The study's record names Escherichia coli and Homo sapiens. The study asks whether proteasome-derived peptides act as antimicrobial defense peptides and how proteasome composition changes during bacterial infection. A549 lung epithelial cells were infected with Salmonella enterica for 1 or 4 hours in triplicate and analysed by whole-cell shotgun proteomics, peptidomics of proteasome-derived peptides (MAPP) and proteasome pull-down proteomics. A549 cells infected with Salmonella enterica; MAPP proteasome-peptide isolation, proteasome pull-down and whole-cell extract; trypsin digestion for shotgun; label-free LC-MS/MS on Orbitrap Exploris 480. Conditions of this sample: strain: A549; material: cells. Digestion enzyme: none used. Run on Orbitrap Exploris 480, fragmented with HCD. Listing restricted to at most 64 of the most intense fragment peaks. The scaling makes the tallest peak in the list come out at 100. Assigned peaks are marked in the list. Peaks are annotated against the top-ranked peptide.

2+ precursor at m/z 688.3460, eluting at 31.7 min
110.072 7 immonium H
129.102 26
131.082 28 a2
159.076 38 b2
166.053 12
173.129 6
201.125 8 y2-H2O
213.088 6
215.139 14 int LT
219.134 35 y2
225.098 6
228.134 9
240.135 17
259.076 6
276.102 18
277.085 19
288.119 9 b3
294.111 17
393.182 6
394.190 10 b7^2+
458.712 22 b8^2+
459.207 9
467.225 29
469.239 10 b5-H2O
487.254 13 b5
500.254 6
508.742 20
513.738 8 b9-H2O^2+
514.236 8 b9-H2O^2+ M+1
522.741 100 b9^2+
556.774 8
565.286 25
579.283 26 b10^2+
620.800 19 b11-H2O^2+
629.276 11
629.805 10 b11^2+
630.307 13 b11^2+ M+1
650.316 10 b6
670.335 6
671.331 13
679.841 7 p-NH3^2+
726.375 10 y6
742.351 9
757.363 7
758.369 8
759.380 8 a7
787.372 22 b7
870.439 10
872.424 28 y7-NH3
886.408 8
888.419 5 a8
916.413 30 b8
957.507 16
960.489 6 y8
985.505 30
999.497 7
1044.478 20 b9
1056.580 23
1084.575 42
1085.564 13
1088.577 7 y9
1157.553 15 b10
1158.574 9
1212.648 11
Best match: SAEKAYHEQLTV
Confidence in the match: 99%
Alternative assignments: none close
Modified residues: none | Share of listed intensity explained: 54% | Bond coverage: 10 of 11 | Taxon: Homo sapiens | Neutral mass: 1374.677 Da | Residues whose order the peaks leave open: S1-A2